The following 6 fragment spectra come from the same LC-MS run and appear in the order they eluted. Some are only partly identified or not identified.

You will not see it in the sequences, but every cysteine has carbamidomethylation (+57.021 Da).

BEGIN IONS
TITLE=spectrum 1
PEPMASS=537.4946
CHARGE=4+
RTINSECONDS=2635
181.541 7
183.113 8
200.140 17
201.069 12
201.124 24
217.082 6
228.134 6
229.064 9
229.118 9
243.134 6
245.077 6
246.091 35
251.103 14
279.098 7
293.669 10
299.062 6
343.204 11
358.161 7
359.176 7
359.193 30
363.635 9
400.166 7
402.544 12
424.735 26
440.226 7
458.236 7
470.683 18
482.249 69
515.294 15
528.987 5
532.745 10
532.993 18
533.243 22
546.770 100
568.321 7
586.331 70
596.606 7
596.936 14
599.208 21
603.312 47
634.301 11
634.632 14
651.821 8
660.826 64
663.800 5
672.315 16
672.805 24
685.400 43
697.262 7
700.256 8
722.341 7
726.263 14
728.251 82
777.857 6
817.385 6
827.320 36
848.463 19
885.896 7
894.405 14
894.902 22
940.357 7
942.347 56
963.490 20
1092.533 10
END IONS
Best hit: MNLSEEVDLEDYVARPDK with an aluminium ion in place of three protons (+23.958 Da) (unlocalised) (confidence 90%)
Annotation: y9++ 546.770, b6 728.251, y5 586.331, y8++ 482.249, y11++ 660.826, b8 942.347, y10++ 603.312, y6 685.400, b7 827.320, b2 246.091, y3 359.193, y7++ 424.735, LS internal 201.124, precursor-NH3++++ 533.243, y8 963.490, y7 848.463, precursor-H2O++++ 532.993, NL-CO internal 200.140, y4 515.294, DY-CO internal 251.103, y15+++ 596.936, y16+++ 634.632, y10+++ 402.544, y6++ 343.204, y9 1092.533, y5++ 293.669, DL internal 229.118, b2-NH3 229.064, LS-H2O internal 183.113, y11-H2O++ 651.821, a6 700.256, DLE internal 358.161, DY internal 279.098, y5-H2O 568.321, b3 359.176, ARPD internal 440.226, NL internal 228.134, ED internal 245.077, y13-H2O++ 777.857, LE internal 243.134, SE internal 217.082

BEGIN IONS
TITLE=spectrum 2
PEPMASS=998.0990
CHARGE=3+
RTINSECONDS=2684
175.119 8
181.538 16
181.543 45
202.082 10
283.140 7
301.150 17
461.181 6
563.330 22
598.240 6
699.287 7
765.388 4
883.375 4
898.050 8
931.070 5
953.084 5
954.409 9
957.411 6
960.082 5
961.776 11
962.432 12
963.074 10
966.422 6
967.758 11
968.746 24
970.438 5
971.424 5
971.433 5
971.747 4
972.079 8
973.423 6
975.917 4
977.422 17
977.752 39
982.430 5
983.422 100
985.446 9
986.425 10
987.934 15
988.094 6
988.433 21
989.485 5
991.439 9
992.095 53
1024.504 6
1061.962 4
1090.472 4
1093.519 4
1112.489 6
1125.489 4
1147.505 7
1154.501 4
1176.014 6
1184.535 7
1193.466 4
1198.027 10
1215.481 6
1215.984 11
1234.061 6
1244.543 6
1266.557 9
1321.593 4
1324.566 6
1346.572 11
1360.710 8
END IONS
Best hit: no reliable match

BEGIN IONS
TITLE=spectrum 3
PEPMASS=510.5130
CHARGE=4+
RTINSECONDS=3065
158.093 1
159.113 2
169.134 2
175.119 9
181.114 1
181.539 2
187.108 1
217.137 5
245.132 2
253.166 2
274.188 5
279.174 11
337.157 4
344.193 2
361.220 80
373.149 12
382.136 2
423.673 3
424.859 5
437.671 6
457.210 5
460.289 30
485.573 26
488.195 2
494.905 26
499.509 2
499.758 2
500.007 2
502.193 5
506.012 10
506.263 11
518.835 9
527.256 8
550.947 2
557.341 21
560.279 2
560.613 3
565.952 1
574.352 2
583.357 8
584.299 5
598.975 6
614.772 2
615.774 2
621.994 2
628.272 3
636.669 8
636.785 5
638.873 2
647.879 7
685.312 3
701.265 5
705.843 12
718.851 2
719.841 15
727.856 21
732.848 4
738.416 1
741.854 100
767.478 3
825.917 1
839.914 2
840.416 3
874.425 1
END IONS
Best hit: MLVTFDEELRPLPVSVR plus a calcium ion in place of two protons (+37.947 Da), site not determined (confidence 90%)
Annotation: b12++ 741.854, y3 361.220, y4 460.289, y5 557.341, y5++ 279.174, precursor-H2O++++ iso1 506.263, precursor-H2O++++ 506.012, y9++ 518.835, y1 175.119, y10++ 583.357, y16+++ 636.669, y11++ 647.879, y15+++ 598.975, a2 217.137, y2 274.188, b10++ 636.785, b12-H2O++ 732.848, y7 767.478, b14++ iso1 840.416, b10-NH3++ 628.272, b11++ 685.312, y10-H2O++ 574.352, b14++ 839.914, b2 245.132, VS-CO internal 159.113, y11-H2O++ 638.873, VS internal 187.108, y1-NH3 158.093, y14+++ 565.952, b15-H2O++ 874.425, y3++ 181.114

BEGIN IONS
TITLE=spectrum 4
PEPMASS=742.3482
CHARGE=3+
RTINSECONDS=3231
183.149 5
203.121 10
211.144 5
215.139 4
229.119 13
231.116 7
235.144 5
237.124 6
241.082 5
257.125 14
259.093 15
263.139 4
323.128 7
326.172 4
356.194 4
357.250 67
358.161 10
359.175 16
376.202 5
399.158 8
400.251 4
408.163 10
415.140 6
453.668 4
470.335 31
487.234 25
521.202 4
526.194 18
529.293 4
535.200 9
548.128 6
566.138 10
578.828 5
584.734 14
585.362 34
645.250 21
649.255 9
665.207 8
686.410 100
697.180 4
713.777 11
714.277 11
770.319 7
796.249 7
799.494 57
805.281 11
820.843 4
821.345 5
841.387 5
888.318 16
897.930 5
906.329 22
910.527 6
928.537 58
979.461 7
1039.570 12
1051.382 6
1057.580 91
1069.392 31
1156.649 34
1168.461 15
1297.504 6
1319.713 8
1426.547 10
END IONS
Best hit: no reliable match

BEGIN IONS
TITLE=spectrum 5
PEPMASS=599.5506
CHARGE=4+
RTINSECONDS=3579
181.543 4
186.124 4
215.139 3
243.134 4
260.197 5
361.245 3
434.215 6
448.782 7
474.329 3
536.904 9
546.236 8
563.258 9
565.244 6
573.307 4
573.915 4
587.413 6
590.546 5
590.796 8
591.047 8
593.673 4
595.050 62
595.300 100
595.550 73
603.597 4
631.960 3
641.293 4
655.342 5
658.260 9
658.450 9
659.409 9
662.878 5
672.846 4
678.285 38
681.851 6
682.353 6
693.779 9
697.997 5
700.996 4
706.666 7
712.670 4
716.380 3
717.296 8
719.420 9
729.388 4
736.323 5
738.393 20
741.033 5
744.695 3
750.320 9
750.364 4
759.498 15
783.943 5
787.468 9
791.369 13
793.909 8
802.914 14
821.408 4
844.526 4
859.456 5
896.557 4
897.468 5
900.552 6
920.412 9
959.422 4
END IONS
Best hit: RYNEDLELEDAIHTAILTLK + a calcium ion in place of two protons (+37.947 Da) (site open) (confidence 90%)
Annotation: precursor-NH3++++ 595.300, precursor-NH3++++ iso1 595.550, precursor-H2O++++ 595.050, b5 678.285, y13++ 738.393, y7 759.498, y14++ 802.914, b6 791.369, b11++ 693.779, b12++ 750.320, b7 920.412, y6 658.450, b4 563.258, b10++ 658.260, b13+++ 546.236, y14-H2O++ 793.909, y8++ 448.782, b3 434.215, y12++ iso1 682.353, y12++ 681.851, y5 587.413, y2 260.197, y15++ 859.456, y13-H2O++ 729.388, y8 896.557, b19+++ 750.364, b15+++ 603.597, LE internal 243.134, b18+++ 712.670, y12-H2O++ 672.846, b16+++ 641.293, y15+++ 573.307, y4 474.329, y3 361.245, LT internal 215.139

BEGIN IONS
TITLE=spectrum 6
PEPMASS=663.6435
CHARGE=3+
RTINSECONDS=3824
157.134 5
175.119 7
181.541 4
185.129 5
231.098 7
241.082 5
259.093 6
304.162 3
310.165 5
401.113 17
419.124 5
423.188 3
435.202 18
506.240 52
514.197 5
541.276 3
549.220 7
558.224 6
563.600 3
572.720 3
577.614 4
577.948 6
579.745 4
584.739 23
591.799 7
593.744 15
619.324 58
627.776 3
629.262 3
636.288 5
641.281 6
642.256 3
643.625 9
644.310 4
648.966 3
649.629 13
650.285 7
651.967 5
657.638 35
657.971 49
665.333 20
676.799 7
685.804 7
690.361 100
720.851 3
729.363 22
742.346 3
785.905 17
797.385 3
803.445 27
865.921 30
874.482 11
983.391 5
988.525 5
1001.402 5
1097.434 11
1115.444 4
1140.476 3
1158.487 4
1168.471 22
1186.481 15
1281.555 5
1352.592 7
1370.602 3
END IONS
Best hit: no reliable match

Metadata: The sample derives from Homo sapiens. Recorded for this sample: treatment: in situ SDA crosslinking with UV; fraction: SEC fraction 7. Enzyme used for proteolysis: trypsin. Recorded on Orbitrap Eclipse.